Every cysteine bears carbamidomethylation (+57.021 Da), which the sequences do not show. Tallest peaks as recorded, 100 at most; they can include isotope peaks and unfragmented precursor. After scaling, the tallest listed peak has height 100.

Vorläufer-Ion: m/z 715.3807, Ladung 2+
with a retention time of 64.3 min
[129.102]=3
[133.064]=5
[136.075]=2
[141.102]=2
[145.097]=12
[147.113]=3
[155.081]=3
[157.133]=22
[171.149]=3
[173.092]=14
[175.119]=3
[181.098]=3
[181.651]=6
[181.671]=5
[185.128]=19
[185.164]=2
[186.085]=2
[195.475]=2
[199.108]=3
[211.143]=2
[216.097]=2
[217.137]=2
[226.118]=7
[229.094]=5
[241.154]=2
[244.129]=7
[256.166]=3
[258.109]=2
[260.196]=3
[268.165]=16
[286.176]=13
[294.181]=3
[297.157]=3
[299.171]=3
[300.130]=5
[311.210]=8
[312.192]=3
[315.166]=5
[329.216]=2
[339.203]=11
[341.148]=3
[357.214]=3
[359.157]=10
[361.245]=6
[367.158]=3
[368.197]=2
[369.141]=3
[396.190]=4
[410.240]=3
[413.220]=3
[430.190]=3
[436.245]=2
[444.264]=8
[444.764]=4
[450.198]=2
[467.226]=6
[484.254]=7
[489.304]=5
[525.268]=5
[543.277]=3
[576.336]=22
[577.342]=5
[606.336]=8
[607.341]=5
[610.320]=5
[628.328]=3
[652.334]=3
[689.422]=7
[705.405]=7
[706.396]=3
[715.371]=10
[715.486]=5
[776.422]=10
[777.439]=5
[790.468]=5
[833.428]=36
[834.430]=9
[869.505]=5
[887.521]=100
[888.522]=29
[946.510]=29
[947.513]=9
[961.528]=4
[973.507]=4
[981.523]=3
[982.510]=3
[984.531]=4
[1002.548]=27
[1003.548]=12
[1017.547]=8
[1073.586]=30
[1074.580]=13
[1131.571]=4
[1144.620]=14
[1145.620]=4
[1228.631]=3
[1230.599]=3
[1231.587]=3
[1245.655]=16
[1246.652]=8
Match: AINNALGGNRPAVY (0.75)
Fragment ions:
136.075 imm. Y
157.133 a2
185.128 b2
229.094 internal-GGN
268.165 internal-PAV
299.171 b3
300.130 internal-NNA
396.190 b4-17
413.220 b4
467.226 b5-17
484.254 b5
833.428 y8
834.430 y8 M+1
946.510 y9
947.513 y9 M+1
981.523 b10
1017.547 y10

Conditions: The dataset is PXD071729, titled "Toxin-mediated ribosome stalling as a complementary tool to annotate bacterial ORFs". This one is from Mycobacterium tuberculosis H37Rv. The protease used was trypsin. MS used: Orbitrap Eclipse.